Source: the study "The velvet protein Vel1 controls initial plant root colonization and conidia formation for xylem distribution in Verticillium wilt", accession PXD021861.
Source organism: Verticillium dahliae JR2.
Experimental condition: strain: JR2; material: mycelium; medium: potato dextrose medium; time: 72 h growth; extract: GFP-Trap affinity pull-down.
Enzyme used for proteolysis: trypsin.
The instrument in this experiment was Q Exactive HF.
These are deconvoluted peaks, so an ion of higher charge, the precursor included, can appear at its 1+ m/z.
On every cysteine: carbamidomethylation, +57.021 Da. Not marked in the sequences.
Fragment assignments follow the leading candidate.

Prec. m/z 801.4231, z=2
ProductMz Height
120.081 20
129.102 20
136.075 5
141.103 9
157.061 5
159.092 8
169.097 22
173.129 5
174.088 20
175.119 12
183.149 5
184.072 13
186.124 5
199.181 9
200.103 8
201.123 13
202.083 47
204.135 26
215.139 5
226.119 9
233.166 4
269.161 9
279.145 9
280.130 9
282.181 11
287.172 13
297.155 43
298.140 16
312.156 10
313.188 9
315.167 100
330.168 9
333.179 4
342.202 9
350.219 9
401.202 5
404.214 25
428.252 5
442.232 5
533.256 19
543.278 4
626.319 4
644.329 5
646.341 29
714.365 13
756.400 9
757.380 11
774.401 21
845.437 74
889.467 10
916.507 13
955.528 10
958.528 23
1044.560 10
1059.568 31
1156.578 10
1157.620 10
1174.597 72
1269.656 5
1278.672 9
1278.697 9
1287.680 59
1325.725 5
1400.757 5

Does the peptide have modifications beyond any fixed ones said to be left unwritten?
No, none to report.

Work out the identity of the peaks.
m/z 204.14: y2 +GK
m/z 333.18: y3 +E
m/z 404.21: y4 +A
m/z 533.26: y5 +E
m/z 646.34: y6 +L
m/z 774.40: y7 +Q
m/z 845.44: y8 +A
m/z 958.53: y9 +I
m/z 1059.57: y10 +T
m/z 1174.60: y11 +D
m/z 1287.68: y12 +L
m/z 1400.76: y13 +L
m/z 202.08: b2 +NS
m/z 315.17: b3 +L
m/z 428.25: b4 +L
m/z 543.28: b5 +D
m/z 644.33: b6 +T
m/z 129.10: y1-H2O
m/z 186.12: y2-H2O
m/z 757.38: y7-NH3
m/z 1156.58: y11-H2O
m/z 184.07: b2-H2O
m/z 297.16: b3-H2O
m/z 298.14: b3-NH3
m/z 626.32: b6-H2O
m/z 174.09: a2
m/z 287.17: a3
m/z 173.13: int SL-CO
m/z 200.10: int AQ
m/z 201.12: int SL
m/z 215.14: int TI
m/z 312.16: int LDT-H2O
m/z 313.19: int IAQ
m/z 330.17: int LDT
m/z 342.20: int LLD
m/z 401.20: int DTIA
m/z 442.23: int AQLE

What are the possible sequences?
NSLLDTIAQLEAEGK [very high]

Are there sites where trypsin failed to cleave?
No, none.

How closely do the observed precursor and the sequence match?
By calculation the m/z is 801.4227, which means an error of +0.5 ppm.